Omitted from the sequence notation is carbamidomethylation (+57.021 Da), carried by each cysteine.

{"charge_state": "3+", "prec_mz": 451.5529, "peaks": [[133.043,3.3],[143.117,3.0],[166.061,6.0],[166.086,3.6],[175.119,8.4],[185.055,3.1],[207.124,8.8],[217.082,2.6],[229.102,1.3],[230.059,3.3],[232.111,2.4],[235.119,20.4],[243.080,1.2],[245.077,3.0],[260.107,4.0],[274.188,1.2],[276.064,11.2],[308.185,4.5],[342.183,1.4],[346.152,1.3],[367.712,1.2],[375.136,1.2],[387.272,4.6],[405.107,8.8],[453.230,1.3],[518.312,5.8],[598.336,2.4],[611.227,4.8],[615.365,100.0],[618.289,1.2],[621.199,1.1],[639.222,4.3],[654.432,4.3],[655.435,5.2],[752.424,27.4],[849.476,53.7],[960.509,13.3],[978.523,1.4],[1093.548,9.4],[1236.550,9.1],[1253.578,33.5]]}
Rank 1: VCDEPHPMLVR, probability 99%
Molecular formula: C57H93N17O17S2
Bonds covered: 10 of 10
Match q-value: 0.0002
Protein match: Replication factor C subunit 2 (LOC113500325, A0A7E5W8B9)
Species: Trichoplusia ni
Interpreted peaks:
y1 175.119
y2 274.188
y3 387.272
y4 518.312
y5 615.365
y5(2+) 308.185
y6 752.424
y7 849.476
y8 978.523
y9 1093.548
y10 1253.578
b2 260.107
b3 375.136
y5-17 598.336
y8-18 960.509
y10-17 1236.550
y10-18(2+) 618.289
a2 232.111
int PH-28 207.124
int DE-28 217.082
int PM 229.102
int PH 235.119
int DE 245.077
int CD 276.064
int PML 342.183
int CDE 405.107
imm C(cam) 133.043

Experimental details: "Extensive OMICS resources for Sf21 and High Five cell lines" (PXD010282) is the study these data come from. The study's record names Spodoptera frugiperda and Trichoplusia ni. Recorded for this sample: strain: High Five; material: cells; extract: tryptic peptides, high pH reversed-phase prefractionated; method: MaxQuant Andromeda peak list, HCD FTMS. For digestion, trypsin was used. Fragments with a clear isotope pattern were recalculated as singly charged ions.